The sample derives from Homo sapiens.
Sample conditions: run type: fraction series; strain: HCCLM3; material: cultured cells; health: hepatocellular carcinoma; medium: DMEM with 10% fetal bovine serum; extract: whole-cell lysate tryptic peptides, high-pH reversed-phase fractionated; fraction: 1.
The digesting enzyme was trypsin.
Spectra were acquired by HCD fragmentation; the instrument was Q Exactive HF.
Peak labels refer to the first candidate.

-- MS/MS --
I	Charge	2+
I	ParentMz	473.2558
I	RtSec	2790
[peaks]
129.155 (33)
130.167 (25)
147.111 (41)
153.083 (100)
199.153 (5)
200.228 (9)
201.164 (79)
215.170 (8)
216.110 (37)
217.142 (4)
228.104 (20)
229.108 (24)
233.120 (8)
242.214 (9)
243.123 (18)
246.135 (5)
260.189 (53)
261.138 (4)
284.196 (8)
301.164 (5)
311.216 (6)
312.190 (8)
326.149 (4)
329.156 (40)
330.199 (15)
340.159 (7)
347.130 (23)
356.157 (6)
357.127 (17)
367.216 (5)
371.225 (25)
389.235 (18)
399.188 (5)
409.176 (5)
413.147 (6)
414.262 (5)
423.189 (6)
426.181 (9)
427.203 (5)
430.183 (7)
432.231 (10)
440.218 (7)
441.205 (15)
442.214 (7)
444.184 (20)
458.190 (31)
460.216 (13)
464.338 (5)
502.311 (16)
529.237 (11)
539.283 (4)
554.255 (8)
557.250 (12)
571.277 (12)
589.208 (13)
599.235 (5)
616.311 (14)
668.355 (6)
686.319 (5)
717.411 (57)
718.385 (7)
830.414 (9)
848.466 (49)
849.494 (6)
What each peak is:
y1 +K: 147.111
y2 +L: 260.189
y3 +E: 389.235
y4 +L: 502.311
y6 +TN: 717.411
y7 +M: 848.466
b2 +PM: 229.108
b4 +TN: 444.184
b5 +L: 557.250
b6 +E: 686.319
y3-H2O: 371.225
y7-H2O: 830.414
b4-H2O: 426.181
b5-H2O: 539.283
internal MTN: 347.130
internal MTNL: 460.216
Suggested sequence: PMTNLELK
Estimated confidence: firm, 99%
Mods: none
Theoretical neutral mass: 944.5001 Da
Precursor error: -3.2 ppm
Explained intensity: 36%
Backbone bonds with an ion: 6 of 7
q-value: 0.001
Protein match: Cysteine and histidine-rich domain-containing protein 1 (CHORDC1, Q9UHD1)
Residues: 114-121
Organism: Homo sapiens
Observed mass: 944.497 Da
Termini: one end was not made by the enzyme